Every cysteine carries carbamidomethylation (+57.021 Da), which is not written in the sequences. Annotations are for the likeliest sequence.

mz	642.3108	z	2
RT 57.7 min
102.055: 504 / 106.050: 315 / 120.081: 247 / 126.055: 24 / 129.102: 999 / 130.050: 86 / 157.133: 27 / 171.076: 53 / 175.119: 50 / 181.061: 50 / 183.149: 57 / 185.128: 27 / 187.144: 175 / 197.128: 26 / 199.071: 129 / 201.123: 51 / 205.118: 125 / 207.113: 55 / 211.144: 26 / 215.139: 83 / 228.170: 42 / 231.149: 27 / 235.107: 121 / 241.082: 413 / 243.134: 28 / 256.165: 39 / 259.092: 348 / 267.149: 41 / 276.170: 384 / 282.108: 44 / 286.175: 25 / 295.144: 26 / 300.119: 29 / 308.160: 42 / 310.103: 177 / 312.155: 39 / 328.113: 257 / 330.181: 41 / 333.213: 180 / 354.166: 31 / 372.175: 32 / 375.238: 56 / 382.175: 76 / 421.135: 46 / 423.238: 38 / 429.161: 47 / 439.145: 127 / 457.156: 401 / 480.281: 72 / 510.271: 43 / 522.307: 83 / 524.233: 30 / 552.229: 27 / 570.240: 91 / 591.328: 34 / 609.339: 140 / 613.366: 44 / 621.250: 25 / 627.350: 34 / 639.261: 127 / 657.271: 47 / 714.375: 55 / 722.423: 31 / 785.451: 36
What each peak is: 102.055 E immonium, 106.050 y1, 120.081 F immonium, 171.076 a2, 181.061 b2-H2O, 199.071 b2, 205.118 y2, 300.119 a3, 310.103 b3-H2O, 328.113 b3, 333.213 y3, 354.166 int EEL-H2O, 372.175 int EEL, 375.238 int FKV, 382.175 int SFF, 423.238 int FFK, 429.161 a4, 439.145 b4-H2O, 457.156 b4, 480.281 y4, 510.271 int SFFK, 522.307 int FFKV, 552.229 b5-H2O, 570.240 b5, 609.339 y5-H2O, 627.350 y5, 639.261 b6-H2O, 657.271 b6, 714.375 y6
Possible peptides:
* [Gln->pyro-Glu]-QSEELSFFKVS | almost certain, 99%
Modified residues: cyclisation to pyroglutamate on the N-terminus | Monoisotopic mass: 1282.6081 Da | Share of listed intensity explained: 50% | Cleavages seen: 9 of 10 | Protein match: Methyl-accepting chemotaxis protein (VSAL_II0170, B6EQF2) | Residues: 533-543 | Precursor neutral mass: 1282.607 Da

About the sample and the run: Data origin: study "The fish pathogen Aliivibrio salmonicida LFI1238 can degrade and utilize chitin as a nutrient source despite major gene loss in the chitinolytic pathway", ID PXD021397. Source species: Aliivibrio salmonicida LFI1238. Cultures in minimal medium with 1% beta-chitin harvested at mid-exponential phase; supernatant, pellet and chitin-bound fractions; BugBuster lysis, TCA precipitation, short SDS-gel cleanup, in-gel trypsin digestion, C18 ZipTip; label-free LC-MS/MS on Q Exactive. Sample details: strain: LFI1238; medium: minimal medium with 1% beta-chitin as sole carbon source; time: mid-exponential phase. Proteins were subjected to digestion with trypsin. Fragmentation was carried out by HCD, with Q Exactive as the instrument.